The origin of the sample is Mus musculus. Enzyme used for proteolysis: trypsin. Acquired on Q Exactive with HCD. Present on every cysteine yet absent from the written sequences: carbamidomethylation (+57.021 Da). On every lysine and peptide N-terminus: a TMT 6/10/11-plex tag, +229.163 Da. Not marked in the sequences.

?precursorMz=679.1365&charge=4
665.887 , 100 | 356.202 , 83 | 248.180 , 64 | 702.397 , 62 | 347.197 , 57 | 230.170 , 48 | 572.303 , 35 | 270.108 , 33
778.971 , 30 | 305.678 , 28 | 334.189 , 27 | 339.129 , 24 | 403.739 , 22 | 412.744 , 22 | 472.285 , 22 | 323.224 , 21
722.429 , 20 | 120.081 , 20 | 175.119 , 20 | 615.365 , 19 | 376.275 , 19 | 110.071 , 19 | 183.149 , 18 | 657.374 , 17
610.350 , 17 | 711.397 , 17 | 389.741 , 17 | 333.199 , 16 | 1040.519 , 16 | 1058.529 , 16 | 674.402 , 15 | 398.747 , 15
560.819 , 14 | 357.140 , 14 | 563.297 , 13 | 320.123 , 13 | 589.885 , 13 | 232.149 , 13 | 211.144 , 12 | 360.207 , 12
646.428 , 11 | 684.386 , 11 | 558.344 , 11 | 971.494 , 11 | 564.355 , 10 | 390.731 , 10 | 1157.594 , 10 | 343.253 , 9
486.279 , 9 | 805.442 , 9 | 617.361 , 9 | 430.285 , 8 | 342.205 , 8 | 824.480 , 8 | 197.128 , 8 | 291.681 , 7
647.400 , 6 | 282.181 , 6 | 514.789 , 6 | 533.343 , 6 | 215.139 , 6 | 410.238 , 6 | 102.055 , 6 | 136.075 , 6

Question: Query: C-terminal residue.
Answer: Arginine [R].

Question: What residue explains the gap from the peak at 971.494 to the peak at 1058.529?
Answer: Subtraction gives 87.035, which matches the residue mass of serine (S) (87.032).

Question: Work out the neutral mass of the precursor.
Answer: (m/z − 1.00728) × 4 = 2712.517 Da.

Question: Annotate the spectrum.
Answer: 110.071 [imm. H], 175.119 [y1], 230.170 [tag ion], 270.108 [internal-PGD], 282.181 [internal-PLA], 343.253 [b1], 357.140 [internal-SPGD], 410.238 [internal-PLAQ], 430.285 [b2], 472.285 [y4], 558.344 [b3], 560.819 [y10++], 615.365 [b4], 617.361 [y11++], 657.374 [y12-NH3++], 665.887 [y12++], 674.402 [a5], 684.386 [b5-H2O], 702.397 [b5], 722.429 [y13++], 778.971 [y14++], 805.442 [y7-NH3], 971.494 [b8], 1040.519 [b9-H2O], 1058.529 [b9], 1157.594 [b10]

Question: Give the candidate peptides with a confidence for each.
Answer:
- LSQGSPGDSVLIPLAQVGHRPLSR (confidence 0.99)

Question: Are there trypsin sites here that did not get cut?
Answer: None.

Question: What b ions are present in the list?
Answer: b1, b2, b3, b4, b5, b8, b9 and b10.